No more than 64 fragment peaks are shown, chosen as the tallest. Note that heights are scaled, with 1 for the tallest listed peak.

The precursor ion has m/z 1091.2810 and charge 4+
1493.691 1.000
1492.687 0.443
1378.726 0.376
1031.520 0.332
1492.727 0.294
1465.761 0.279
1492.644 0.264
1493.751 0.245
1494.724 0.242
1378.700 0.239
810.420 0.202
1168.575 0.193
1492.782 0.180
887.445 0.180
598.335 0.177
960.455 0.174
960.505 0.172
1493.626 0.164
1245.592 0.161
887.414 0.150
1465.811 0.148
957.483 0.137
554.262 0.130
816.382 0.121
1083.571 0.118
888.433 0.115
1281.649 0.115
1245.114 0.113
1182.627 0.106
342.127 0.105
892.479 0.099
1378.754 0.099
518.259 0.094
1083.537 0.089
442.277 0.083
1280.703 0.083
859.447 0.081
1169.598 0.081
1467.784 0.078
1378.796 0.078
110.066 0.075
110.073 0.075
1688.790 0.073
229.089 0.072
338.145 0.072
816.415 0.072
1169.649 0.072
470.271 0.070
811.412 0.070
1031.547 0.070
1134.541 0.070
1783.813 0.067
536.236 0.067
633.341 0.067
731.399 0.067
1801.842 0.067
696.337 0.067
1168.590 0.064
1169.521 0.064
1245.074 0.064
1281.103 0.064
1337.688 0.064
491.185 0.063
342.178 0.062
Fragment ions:
110.073,Imm-H
342.178,int NNI
442.277,a4
470.271,b4
518.259,y4
633.341,b5
859.447,y7
960.505,y8
1031.520,y9
1168.575,y10
1281.649,y11
1378.726,y12
1465.761,y13
1492.727,b27++
Interpretation: KNNIYAVHENGTM[Oxidation]IHLAPEDNTGFTISPIHATQVNNQTR
Match confidence: high
Close rivals: nothing close
PTMs: oxidation on M13; Molecular formula: C187H293N57O62S; Precursor mass error: -6.8 ppm; Share of listed intensity explained: 25%; Backbone bonds with an ion: 10 of 38; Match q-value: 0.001; Observed mass: 4361.095 Da; Residues whose order the peaks leave open: K1-I4, A6-I26, Q33-N35, N36-R39

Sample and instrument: Sample origin: Bacillus thuringiensis. Enzyme used for proteolysis: trypsin.